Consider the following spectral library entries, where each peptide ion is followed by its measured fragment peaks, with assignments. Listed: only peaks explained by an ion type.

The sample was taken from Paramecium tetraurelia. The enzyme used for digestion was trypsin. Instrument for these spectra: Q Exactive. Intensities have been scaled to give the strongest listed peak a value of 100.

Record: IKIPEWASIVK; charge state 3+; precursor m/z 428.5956
- 102.056 | 10 <immonium E>
- 129.102 | 100 <y1-H2O>
- 147.113 | 34 <y1>
- 159.092 | 87 <immonium W>
- 242.187 | 25 <b2>
- 246.182 | 45 <y2>
- 327.143 | 6 <WAS-H2O internal>
- 343.698 | 14 <y6-NH3^2+>
- 345.155 | 7 <WAS internal>
- 371.230 | 6 <ASIV internal>
- 413.181 | 14 <PEW internal>
- 446.298 | 44 <y4>
- 465.259 | 15 <y8^2+>
- 468.282 | 12 <KIPE internal>
- 484.219 | 6 <PEWA internal>
- 517.335 | 54 <y5>
- 581.365 | 8 <b5>
- 703.413 | 29 <y6>
- 814.442 | 5 <y7-H2O>
- 832.454 | 8 <y7>
- 929.508 | 23 <y8>
Conf.: 99%

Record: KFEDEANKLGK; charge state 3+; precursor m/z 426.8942
- 101.108 | 5 <a1>
- 102.056 | 21 <immonium E>
- 120.082 | 61 <immonium F>
- 129.103 | 100 <y1-H2O>
- 147.114 | 17 <y1>
- 204.135 | 31 <y2>
- 217.083 | 3 <ED-CO internal>
- 223.160 | 3 <y4^2+>
- 243.144 | 9 <NK internal>
- 245.077 | 9 <ED internal>
- 249.124 | 26 <FE-CO internal>
- 276.169 | 5 <b2>
- 277.119 | 11 <FE internal>
- 317.219 | 23 <y3>
- 371.218 | 3 <y7-H2O^2+>
- 387.206 | 3 <b3-H2O>
- 392.146 | 3 <FED internal>
- 405.211 | 3 <b3>
- 421.218 | 3 <precursor-NH3^3+>
- 445.314 | 14 <y4>
- 493.254 | 5 <y9-H2O^2+>
- 503.215 | 9 <b4-NH3>
- 520.237 | 19 <b4>
- 542.332 | 3 <y5-NH3>
- 559.356 | 17 <y5>
- 575.793 | 4 <y10^2+>
- 630.388 | 14 <y6>
- 649.287 | 7 <b5>
- 720.319 | 3 <b6>
- 741.422 | 2 <y7-H2O>
- 817.332 | 2 <b7-NH3>
- 857.435 | 6 <y8-NH3>
- 874.455 | 11 <y8>
Conf.: 99%